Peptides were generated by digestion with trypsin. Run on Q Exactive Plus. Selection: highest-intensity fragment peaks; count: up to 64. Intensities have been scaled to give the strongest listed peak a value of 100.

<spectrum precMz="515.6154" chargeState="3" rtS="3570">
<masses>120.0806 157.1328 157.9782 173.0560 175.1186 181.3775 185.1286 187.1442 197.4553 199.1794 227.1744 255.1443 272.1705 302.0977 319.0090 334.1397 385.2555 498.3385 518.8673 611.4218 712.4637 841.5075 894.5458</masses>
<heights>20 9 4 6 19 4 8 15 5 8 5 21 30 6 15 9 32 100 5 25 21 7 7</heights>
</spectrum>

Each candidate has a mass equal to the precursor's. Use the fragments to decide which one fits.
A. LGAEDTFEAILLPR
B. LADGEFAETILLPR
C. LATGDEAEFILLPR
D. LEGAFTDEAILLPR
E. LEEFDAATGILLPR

LADGEFAETILLPR, option B. b and y ions matched in the spectrum: 5 for A, 8 for B, 6 for C, 5 for D and 5 for E.

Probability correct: 0.99
Fragment matches: 498.3385 = y4 | 385.2555 = y3 | 272.1705 = y2 | 611.4218 = y5 | 255.1443 = y2-NH3 | 712.4637 = y6 | 120.0806 = F immonium | 175.1186 = y1 | 334.1397 = int. GEF | 157.1328 = a2 | 185.1286 = b2 | 199.1794 = int. IL-CO | 894.5458 = y8-H2O | 841.5075 = y7 | 302.0977 = int. DGE | 173.0560 = int. DG | 227.1744 = int. IL